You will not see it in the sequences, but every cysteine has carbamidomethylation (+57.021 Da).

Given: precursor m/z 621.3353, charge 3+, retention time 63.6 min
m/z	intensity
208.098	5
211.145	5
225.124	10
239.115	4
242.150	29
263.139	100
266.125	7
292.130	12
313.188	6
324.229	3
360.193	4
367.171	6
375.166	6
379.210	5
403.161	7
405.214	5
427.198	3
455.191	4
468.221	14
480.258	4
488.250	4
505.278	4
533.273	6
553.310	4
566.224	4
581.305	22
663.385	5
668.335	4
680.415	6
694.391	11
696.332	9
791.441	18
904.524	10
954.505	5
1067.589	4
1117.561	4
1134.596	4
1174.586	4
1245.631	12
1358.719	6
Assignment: LQAGYYPLLTTHQIPF
Estimated confidence: 0.85
Alternative assignments: another sequence or form (confidence 0.15)
Precursor mass error: +3.6 ppm | Explained intensity: 62% | Bond coverage: 6 of 15 | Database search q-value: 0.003 | Protein's organism: Galleria mellonella | Observed mass: 1860.984 Da | Peptide ends: one end was not made by the enzyme
Annotation: {"263.14": "y2", "242.15": "b2", "313.19": "b3", "533.27": "b5", "696.33": "b6", "1358.72": "b12", "225.12": "b2-NH3", "505.28": "a5", "211.15": "PL internal", "239.12": "TH internal", "266.13": "HQ internal", "292.13": "AGY internal", "324.23": "PLL internal", "367.17": "THQ internal", "379.21": "HQI internal", "455.19": "AGYY internal", "468.22": "TTHQ internal", "480.26": "THQI internal", "663.39": "PLLTTH internal"}

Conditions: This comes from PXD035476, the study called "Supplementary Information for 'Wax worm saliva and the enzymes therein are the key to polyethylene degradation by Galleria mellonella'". Organism: Galleria mellonella. The study asks whether wax worm (Galleria mellonella larva) saliva and its enzymes oxidize and depolymerize polyethylene. Saliva proteins were profiled by shotgun proteomics, and fractions from size exclusion and ion exchange chromatography were analysed to narrow down candidate oxidases. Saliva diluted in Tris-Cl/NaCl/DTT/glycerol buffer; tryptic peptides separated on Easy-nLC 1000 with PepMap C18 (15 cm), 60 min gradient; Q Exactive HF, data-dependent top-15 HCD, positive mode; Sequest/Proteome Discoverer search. Experimental condition: material: saliva; time: larva; medium: beeswax. The proteins were cleaved with trypsin. The peptides were measured on Q Exactive HF.